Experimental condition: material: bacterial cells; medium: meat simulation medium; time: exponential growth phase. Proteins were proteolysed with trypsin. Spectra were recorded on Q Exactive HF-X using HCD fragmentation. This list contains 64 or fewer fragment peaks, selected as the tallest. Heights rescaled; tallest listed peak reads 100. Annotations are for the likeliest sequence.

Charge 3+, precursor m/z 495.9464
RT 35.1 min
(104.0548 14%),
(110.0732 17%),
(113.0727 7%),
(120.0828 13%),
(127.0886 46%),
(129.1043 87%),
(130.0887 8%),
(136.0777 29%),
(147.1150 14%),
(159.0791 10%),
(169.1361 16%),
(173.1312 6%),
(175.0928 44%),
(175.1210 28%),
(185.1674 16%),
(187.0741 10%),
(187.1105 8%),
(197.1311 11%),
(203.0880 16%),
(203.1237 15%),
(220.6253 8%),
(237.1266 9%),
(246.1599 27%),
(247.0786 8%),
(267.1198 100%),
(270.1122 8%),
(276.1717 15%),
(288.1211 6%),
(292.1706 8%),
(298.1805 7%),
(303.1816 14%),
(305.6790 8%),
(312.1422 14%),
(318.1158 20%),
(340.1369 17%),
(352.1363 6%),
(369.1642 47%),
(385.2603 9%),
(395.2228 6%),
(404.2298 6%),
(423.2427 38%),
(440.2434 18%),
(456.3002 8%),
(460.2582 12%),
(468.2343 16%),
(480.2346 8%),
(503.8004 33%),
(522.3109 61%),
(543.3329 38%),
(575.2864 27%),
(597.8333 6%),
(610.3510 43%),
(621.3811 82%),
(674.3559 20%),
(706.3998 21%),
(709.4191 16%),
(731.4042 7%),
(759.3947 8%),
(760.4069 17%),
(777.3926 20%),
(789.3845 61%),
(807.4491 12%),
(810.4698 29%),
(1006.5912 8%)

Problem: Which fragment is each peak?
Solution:
y(1) +R	175.1210
y(2) +Q	303.1816
y(3) +H	440.2434
y(3)++	220.6253
y(5) +IG	610.3510
y(5)++	305.6790
y(6) +V	709.4191
y(7) +T	810.4698
y(9) +PV	1006.5912
y(9)++	503.8004
y(11)++ +GM	597.8333
b(2) +YK	292.1706
b(4) +GM	480.2346
b(7)-H2O	759.3947
int. PVT	298.1805
M immonium	104.0548
H immonium	110.0732
Y immonium	136.0777

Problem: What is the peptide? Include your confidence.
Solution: YKGMPVTVIGHQR
Certainty: 0.99

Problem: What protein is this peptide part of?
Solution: Acetyl-coenzyme A carboxylase carboxyl transferase subunit alpha (accA, A0A1D2LE85, Brochothrix thermosphacta), residues 104 to 116.

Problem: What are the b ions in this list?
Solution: b2 and b4.